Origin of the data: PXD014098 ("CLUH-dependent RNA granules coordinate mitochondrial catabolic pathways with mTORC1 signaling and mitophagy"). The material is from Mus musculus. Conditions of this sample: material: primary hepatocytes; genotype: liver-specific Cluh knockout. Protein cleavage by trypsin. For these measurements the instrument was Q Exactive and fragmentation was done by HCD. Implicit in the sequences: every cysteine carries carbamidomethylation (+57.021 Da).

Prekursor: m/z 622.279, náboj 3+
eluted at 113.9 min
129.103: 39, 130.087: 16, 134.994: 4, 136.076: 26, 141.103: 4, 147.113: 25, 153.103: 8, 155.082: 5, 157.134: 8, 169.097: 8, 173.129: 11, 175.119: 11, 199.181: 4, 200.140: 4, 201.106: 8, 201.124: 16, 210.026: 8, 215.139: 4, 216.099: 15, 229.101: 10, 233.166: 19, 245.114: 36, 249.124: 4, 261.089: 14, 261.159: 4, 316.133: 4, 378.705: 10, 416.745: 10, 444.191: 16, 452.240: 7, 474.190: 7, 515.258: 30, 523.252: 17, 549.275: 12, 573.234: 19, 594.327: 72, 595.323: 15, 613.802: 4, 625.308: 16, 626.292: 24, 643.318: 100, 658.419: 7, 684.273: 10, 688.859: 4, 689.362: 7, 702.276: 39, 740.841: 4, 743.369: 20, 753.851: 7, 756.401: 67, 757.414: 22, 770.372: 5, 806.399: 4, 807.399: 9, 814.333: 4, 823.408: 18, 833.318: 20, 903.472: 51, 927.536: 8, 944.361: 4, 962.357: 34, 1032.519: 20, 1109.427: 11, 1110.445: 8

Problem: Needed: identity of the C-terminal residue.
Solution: Glutamate [E].

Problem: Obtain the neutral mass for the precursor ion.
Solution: 1863.815 Da; that is (m/z − 1.00728) times 3.

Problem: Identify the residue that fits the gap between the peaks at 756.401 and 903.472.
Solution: For a gap of 147.071, the match is phenylalanine (F), with residue mass 147.068.

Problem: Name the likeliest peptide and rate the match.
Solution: PMSQEEMEFIQRGGPE
Chance of being right: 0.99
Alternative assignments: none found

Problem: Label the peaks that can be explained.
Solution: int GP 155.082, a2 201.106, int SQ 216.099, b2 229.101, int FI-28 233.166, y2 245.114, y5-18(2+) 249.124, int EM 261.089, int FI 261.159, b3 316.133, y7(2+) 378.705, b4 444.191, y8(2+) 452.240, y5 515.258, b5 573.234, y6-18 625.308, y6-17 626.292, y6 643.318, b6-18 684.273, b6 702.276, y7 756.401, b7 833.318, y8 903.472, b8 962.357, y9 1032.519, b9 1109.427

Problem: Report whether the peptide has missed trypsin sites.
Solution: 1 missed, following R12.

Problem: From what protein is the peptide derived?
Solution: Alpha-ketoglutarate dehydrogenase component 4 (Kgd4, Q9CQX8), residues 87 to 102; the same sequence is also encoded elsewhere (other genes: 1).

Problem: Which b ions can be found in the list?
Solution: b2, b3, b4, b5, b6, b7, b8 and b9.